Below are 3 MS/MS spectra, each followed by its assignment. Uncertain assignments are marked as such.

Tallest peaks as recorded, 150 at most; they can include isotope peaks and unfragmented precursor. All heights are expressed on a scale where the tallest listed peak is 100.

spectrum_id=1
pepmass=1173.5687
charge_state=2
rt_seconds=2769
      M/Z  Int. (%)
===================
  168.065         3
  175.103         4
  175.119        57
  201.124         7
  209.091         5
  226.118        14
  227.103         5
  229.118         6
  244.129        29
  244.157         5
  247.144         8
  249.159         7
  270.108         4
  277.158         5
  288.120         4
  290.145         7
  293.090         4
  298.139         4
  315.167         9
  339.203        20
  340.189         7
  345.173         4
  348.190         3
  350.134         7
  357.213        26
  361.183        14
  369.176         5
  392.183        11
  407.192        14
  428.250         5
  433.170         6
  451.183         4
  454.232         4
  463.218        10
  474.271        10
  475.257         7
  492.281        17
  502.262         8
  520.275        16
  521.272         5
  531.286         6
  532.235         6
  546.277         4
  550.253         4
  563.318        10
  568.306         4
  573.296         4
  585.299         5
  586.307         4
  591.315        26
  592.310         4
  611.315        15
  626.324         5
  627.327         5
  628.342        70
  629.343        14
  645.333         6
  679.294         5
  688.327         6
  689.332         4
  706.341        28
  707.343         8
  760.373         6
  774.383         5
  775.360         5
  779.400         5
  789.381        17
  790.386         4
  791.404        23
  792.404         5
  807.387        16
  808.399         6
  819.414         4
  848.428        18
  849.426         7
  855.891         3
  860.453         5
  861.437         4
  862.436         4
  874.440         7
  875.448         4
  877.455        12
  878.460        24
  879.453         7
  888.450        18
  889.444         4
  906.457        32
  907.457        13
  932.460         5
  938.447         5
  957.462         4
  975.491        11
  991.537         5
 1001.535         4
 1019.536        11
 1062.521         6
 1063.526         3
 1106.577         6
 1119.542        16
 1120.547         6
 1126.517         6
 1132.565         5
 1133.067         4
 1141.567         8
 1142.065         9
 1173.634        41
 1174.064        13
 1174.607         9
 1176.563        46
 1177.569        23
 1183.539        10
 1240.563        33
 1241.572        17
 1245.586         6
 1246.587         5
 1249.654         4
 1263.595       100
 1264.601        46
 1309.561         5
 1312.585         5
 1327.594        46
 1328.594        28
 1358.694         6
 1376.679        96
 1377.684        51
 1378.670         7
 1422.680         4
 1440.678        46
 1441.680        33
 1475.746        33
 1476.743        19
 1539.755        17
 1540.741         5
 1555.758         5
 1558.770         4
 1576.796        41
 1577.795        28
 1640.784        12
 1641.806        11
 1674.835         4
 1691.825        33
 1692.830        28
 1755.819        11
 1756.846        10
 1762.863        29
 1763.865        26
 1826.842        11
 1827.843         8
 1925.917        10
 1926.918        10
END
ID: KDLYAN(+0.98)TVLSGGSTM(+15.99)YPGIADR
Reliability: 99%
Fragment ions: 175.119 [y1], 201.124 [int TV], 226.118 [b2-H2O], 227.103 [b2-NH3], 229.118 [int DL], 244.129 [b2], 270.108 [int AN(+0.98)T-H2O], 288.120 [int AN(+0.98)T], 290.145 [y2], 315.167 [int LSGG], 339.203 [b3-H2O], 340.189 [b3-NH3], 348.190 [int LYA], 350.134 [int YAN(+0.98)], 357.213 [b3], 361.183 [y3], 392.183 [int DLY], 451.183 [int YAN(+0.98)T], 454.232 [int PGIAD], 463.218 [int DLYA], 474.271 [y4], 492.281 [a4], 502.262 [b4-H2O], 520.275 [b4], 531.286 [y5], 563.318 [a5], 573.296 [b5-H2O], 591.315 [b5], 611.315 [y6-NH3], 628.342 [y6], 629.343 [y6 M+1], 688.327 [b6-H2O], 689.332 [b6-H2O M+1], 706.341 [b6], 707.343 [b6 M+1], 774.383 [y7-NH3], 789.381 [b7-H2O], 790.386 [b7-H2O M+1], 791.404 [y7], 792.404 [y7 M+1], 807.387 [b7], 874.440 [y8-CH4SO], 875.448 [y8-CH4SO M+1], 878.460 [a8], 888.450 [b8-H2O], 906.457 [b8], 907.457 [b8 M+1], 938.447 [y8], 975.491 [y9-CH4SO], 1001.535 [b9-H2O], 1019.536 [b9], 1062.521 [y10-CH4SO], 1063.526 [y10-CH4SO M+1], 1106.577 [b10], 1119.542 [y11-CH4SO], 1120.547 [y11-CH4SO M+1], 1126.517 [y10], 1141.567 [prec-CH4SO 2+], 1142.065 [prec-CH4SO 2+ M+1], 1176.563 [y12-CH4SO], 1177.569 [y12-CH4SO M+1], 1183.539 [y11], 1240.563 [y12], 1241.572 [y12 M+1], 1263.595 [y13-CH4SO], 1264.601 [y13-CH4SO M+1], 1327.594 [y13], 1328.594 [y13 M+1], 1376.679 [y14-CH4SO], 1377.684 [y14-CH4SO M+1], 1422.680 [y14-H2O], 1440.678 [y14], 1441.680 [y14 M+1], 1475.746 [y15-CH4SO], 1476.743 [y15-CH4SO M+1], 1539.755 [y15], 1576.796 [y16-CH4SO], 1577.795 [y16-CH4SO M+1], 1640.784 [y16], 1691.825 [y17-CH4SO], 1692.830 [y17-CH4SO M+1], 1755.819 [y17], 1762.863 [y18-CH4SO], 1763.865 [y18-CH4SO M+1], 1826.842 [y18], 1827.843 [y18 M+1], 1925.917 [y19-CH4SO], 1926.918 [y19-CH4SO M+1]

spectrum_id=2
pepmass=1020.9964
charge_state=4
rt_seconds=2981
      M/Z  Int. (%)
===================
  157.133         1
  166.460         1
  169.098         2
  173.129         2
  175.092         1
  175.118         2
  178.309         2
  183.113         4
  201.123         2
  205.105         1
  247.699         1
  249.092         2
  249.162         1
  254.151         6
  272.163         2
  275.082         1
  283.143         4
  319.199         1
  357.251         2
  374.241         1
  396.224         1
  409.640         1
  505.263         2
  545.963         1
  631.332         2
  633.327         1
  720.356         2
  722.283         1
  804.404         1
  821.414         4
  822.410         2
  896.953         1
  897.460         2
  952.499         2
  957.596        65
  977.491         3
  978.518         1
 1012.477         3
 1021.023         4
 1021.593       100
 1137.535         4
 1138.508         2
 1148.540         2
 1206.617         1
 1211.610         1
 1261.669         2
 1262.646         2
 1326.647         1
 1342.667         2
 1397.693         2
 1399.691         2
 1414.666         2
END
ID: LSAIYGGTYMLDKPIEDIKYDEN(+0.98)GRVC(+57.02)GVTSQGETAK picked at isotope +1
Reliability: 75%
Could also be: LSAIYGGTYMLDKPIEDIKYDENGRVC(+57.02)GVTSQGETAK picked at isotope +2 - 15%
A deamidated peptide is hard to tell from a heavier isotope of the unmodified one.
Fragment ions, taking the likeliest candidate: 173.129 [a2], 183.113 [b2-H2O], 201.123 [b2], 254.151 [b3-H2O], 272.163 [b3], 319.199 [y3], 505.263 [y5], 633.327 [y6], 720.356 [y7], 821.414 [y8], 977.491 [y10], 1137.535 [y11], 1211.610 [b33 3+]

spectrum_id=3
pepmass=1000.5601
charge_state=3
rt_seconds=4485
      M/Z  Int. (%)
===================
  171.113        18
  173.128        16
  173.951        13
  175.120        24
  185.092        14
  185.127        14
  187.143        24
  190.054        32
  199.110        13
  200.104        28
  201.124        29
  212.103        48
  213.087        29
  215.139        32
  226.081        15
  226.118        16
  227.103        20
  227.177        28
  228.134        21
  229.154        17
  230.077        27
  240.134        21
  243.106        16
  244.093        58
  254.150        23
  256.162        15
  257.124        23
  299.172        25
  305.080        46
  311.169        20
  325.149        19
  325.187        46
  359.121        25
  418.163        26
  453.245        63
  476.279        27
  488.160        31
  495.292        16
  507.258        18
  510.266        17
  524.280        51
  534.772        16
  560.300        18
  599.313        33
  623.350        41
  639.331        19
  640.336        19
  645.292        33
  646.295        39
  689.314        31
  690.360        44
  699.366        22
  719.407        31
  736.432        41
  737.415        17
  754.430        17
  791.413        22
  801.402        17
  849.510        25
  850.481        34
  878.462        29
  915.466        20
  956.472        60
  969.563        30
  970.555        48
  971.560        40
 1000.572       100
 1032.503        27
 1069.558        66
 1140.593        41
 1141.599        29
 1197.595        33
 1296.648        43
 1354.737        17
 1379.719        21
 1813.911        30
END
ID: NDEELNKLLAGVTIAQGGVLPNIQAVLLP
Reliability: 90%
Fragment ions: 228.134 [int AGV], 229.154 [y2], 230.077 [b2], 243.106 [int QGG], 257.124 [int AQG], 299.172 [int QAV], 325.187 [int LPN], 359.121 [b3], 453.245 [int PNIQ], 488.160 [b4], 524.280 [int PNIQA], 599.313 [b11 2+], 623.350 [int PNIQAV], 690.360 [b13-H2O 2+], 699.366 [b13 2+], 791.413 [b15 2+], 956.472 [b8], 1069.558 [b9], 1140.593 [b10], 1141.599 [b10 M+1], 1197.595 [b11], 1379.719 [b13-H2O]

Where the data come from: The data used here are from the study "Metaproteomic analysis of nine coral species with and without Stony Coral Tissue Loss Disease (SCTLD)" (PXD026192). Sample details: organism: Meandrina meandrites; material: coral nubbin (tissue with skeleton). The enzyme used for digestion was trypsin. The mass spectrometer was Orbitrap Fusion Lumos.